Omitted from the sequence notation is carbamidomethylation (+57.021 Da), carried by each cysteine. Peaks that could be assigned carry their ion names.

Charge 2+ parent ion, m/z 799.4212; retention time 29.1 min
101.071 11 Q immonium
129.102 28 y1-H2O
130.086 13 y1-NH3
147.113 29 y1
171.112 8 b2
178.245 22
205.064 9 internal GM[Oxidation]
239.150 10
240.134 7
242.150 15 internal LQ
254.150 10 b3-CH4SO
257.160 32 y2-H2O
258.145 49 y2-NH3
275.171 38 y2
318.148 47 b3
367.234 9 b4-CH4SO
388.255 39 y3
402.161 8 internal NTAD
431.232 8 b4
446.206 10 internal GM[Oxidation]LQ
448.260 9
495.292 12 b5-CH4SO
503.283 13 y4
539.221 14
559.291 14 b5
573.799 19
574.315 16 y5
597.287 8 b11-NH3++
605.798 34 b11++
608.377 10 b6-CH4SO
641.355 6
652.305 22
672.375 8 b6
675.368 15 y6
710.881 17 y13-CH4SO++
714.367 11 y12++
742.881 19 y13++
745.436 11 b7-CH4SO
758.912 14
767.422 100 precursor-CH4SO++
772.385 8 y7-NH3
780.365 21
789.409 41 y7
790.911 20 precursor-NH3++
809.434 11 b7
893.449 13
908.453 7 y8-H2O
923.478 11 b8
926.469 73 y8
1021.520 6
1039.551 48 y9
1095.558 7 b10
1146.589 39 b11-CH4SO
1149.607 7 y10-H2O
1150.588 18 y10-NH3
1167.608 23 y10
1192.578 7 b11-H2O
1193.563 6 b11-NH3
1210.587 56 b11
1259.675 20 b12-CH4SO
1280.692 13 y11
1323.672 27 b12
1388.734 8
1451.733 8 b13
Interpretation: IGM[Oxidation]LQLHNTADIQK
Match probability: 99%
Close rivals: nothing close
Elemental formula: C68H116N20O22S
Calculated monoisotopic mass: 1596.8294 Da
Intensity explained: 86%
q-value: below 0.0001
Measured neutral mass: 1596.828 Da

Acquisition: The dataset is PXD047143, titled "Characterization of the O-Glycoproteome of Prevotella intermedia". Species sampled: Prevotella intermedia ATCC 25611 = DSM 20706. Sample details: strain: ATCC 25611. Protein cleavage by trypsin. Instrument: Orbitrap Fusion Lumos.